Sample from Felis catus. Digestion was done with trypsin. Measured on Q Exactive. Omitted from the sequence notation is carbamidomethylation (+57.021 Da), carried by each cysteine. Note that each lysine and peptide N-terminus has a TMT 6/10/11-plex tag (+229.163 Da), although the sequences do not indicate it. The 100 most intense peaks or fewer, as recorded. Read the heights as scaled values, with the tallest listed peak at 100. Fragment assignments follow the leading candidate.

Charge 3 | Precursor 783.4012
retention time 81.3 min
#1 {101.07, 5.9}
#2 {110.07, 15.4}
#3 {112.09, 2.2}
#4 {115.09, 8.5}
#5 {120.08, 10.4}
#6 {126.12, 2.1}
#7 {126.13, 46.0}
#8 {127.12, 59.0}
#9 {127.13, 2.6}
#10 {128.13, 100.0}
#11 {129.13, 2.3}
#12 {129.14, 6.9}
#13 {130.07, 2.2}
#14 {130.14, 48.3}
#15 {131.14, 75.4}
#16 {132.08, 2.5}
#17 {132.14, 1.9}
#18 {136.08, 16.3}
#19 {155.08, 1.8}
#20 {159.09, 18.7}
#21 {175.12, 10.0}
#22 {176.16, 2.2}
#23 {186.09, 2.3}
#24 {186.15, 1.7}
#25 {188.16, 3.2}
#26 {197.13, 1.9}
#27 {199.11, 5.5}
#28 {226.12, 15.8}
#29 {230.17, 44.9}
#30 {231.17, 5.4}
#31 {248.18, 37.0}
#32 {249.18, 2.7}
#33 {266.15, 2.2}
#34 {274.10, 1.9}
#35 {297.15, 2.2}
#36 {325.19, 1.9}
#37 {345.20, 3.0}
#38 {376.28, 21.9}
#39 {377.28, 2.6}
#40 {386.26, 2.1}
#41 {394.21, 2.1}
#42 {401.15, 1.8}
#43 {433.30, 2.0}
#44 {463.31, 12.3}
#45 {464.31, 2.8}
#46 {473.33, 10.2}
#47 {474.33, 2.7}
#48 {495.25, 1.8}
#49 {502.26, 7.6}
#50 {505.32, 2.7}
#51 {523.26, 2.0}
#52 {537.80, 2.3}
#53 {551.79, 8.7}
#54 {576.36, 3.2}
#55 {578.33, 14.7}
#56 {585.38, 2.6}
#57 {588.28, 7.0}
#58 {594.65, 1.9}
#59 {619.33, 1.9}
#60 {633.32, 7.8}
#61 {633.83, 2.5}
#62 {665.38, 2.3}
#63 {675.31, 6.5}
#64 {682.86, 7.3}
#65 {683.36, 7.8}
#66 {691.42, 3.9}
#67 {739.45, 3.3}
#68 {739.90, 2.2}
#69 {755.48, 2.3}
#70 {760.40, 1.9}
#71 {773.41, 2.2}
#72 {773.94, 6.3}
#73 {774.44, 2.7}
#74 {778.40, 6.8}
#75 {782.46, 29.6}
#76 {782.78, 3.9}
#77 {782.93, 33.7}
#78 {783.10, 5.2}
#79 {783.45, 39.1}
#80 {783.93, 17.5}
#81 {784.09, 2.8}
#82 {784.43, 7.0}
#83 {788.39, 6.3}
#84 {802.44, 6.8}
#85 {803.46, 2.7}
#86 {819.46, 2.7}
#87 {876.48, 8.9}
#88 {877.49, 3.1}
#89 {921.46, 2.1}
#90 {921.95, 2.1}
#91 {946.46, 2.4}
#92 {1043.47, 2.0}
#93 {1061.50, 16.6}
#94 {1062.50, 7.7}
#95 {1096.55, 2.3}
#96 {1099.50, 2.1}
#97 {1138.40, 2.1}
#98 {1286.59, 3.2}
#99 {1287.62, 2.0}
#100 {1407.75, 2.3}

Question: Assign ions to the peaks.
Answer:
* 376.28 = y1
* 463.31 = y2
* 578.33 = y3
* 691.42 = y4
* 819.46 = y5
* 876.48 = y6
* 588.28 = b4
* 675.31 = b5
* 788.39 = b6
* 946.46 = b8
* 1061.50 = b9
* 1286.59 = b11
* 802.44 = y5-NH3
* 1043.47 = b9-H2O
* 760.40 = a6
* 274.10 = internal SAD
* 101.07 = Q immonium
* 159.09 = W immonium
* 230.17 = tag ion
* 126.12 = reporter
* 126.13 = reporter
* 127.12 = reporter
* 127.13 = reporter
* 128.13 = reporter
* 129.13 = reporter
* 129.14 = reporter
* 130.14 = reporter
* 131.14 = reporter
* 132.14 = reporter iso1
* 231.17 = tag ion iso1
* 377.28 = y1 iso1
* 464.31 = y2 iso1
* 1062.50 = b9 iso1

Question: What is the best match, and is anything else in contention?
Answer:
- GGEDSISADPQWGQLN[+0.9840]SK | 99%

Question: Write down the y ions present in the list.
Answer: y1, y2, y3, y4, y5 and y6.

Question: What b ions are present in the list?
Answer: b4, b5, b6, b8, b9 and b11.

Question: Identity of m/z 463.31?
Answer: Identity of m/z 463.31: y2 - the last 2 residues (SK), charge 1+.